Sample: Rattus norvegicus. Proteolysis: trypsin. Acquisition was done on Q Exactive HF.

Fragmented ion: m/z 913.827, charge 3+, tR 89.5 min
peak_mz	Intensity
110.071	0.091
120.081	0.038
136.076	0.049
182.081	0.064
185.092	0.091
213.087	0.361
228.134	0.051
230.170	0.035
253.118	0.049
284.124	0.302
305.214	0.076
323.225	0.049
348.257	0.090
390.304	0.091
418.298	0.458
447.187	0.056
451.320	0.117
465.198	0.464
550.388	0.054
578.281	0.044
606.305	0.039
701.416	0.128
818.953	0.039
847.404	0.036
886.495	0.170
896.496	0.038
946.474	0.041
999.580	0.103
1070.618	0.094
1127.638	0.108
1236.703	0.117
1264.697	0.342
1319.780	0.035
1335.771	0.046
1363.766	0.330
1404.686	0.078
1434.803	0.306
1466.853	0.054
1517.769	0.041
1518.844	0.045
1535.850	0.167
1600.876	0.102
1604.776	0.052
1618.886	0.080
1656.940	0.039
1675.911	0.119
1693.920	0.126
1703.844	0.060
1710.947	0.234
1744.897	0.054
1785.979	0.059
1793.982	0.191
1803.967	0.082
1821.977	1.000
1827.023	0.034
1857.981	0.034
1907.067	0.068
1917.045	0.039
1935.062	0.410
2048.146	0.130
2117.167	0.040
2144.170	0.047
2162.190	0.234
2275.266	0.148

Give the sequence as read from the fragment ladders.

The precursor is at m/z 913.827, its charge is 3+, and its neutral mass is 2738.459 Da.

The y ions, taken from the C-terminus, build up from water plus a proton (19.018):
y1 182.081: +163.063 = Y
y2 253.118: +71.037 = A
y4 465.198: +212.080 = a gap that may be D + P (this step gives no order)
y5 578.281: +113.083 = L/I
Remaining mass between the last y ion and MH+: 2161.19 = an unresolved gap

b series | from N-terminus | start H+ (1.007):
b1 418.298: +417.291 = L/I with the terminal +304.21
b 701.416: +283.118 = a gap that may be P + W (this step gives no order)
b 886.495: +185.079 = a gap that may be A + N, or G + Q (this step gives no order)
b 999.580: +113.085 = L/I
b 1070.618: +71.038 = A
b 1127.638: +57.020 = G
b 1264.697: +137.059 = H
b 1363.766: +99.069 = V
b 1434.803: +71.037 = A
b 1535.850: +101.047 = T
b 1693.920: +158.070 = a gap that may be A + S, or G + T (this step gives no order)
b 1821.977: +128.057 = Q
b 1935.062: +113.085 = L/I
b 2048.146: +113.084 = L/I
b 2162.190: +114.044 = N
b 2275.266: +113.076 = L/I

Partial sequence: (tmtpro)-L[283.118 Da][185.079 Da]LAGHVAT[158.070 Da]QLLNL[212.080 Da]AY. Leu and Ile weigh the same, so both are written L.

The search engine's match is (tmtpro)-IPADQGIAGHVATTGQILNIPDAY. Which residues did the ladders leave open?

283.118 Da is PAD, whose residues add up to 283.117.
185.079 Da is QG, whose residues add up to 185.080.
158.070 Da is TG, whose residues add up to 158.069.
212.080 Da is PD, whose residues add up to 212.080.
The peptide's calculated mass is 2738.456 Da.

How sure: 0.99
Explained peaks: y1 = 182.081, y2 = 253.118, y4 = 465.198, y5 = 578.281, b1 = 418.298, b4 = 701.416, b6 = 886.495, b7 = 999.580, b8 = 1070.618, b9 = 1127.638, b10 = 1264.697, b11 = 1363.766, b12 = 1434.803, b13 = 1535.850, b14^2 = 818.953, b15 = 1693.920, b16 = 1821.977, b17 = 1935.062, b18 = 2048.146, b19 = 2162.190, b20 = 2275.266, y4-H2O = 447.187, b14-H2O = 1618.886, b15-H2O = 1675.911, b16-H2O = 1803.967, b17-H2O = 1917.045, b19-H2O = 2144.170, a1 = 390.304, a10 = 1236.703, a11 = 1335.771, a16 = 1793.982, a17 = 1907.067, int PD-CO = 185.092, int PD = 213.087, int LN = 228.134, int PAD = 284.124, immonium H = 110.071, immonium Y = 136.076, intact tag = 305.214